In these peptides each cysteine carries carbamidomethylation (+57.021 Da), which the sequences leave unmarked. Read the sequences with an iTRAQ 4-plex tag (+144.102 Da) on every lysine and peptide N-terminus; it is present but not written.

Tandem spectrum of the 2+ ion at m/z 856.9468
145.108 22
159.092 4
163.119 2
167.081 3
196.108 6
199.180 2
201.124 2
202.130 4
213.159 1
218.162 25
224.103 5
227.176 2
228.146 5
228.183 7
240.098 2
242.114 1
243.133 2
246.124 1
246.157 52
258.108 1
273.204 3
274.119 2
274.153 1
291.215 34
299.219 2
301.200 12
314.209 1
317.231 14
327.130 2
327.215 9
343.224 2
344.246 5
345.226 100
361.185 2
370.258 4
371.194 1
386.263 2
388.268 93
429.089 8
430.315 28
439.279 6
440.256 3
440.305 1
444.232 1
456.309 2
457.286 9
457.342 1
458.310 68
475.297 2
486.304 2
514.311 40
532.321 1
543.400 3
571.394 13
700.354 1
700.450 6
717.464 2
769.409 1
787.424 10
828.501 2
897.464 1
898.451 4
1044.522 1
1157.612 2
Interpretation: TVIIEQSWGS(ph)PK
Conf.: low, 55%
Other contenders: TVIIEQS(ph)WGSPK, low, 45%
The site of the modification is ambiguous.
From protein: 60 kDa heat shock protein, mitochondrial (HSPD1, P10809)
Position in protein: 61-72
Measured neutral mass: 1711.879 Da
Ions assigned (best match):
| m/z | ion |
|---|---|
| 145.108 | tag ion |
| 159.092 | Imm-W |
| 199.180 | int II-CO |
| 213.159 | int VI |
| 218.162 | a1 |
| 227.176 | int II |
| 240.098 | int EQ-H2O |
| 243.133 | int IE |
| 246.124 | int SW-CO |
| 246.157 | b1 |
| 258.108 | int EQ |
| 273.204 | y1-H2O |
| 274.119 | int SW |
| 291.215 | y1 |
| 317.231 | a2 |
| 327.215 | b2-H2O |
| 345.226 | b2 |
| 370.258 | y2-H2O |
| 371.194 | int IEQ |
| 388.268 | y2 |
| 430.315 | a3 |
| 457.286 | y3-H3PO4 |
| 458.310 | b3 |
| 514.311 | y4-H3PO4 |
| 543.400 | a4 |
| 571.394 | b4 |
| 787.424 | y6-H3PO4 |
| 828.501 | b6 |
| 1044.522 | y8-H3PO4 |
| 1157.612 | y9-H3PO4 |

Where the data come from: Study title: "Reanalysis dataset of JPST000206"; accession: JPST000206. The sample was taken from Homo sapiens. Recorded for this sample: strain: HCT116; material: cells; extract: IMAC phosphopeptide enrichment; itraq mix: metastatic clone (116, 117) and non-metastatic parent clone (114, 115). The digest was prepared with trypsin. Spectra from LTQ Orbitrap Velos.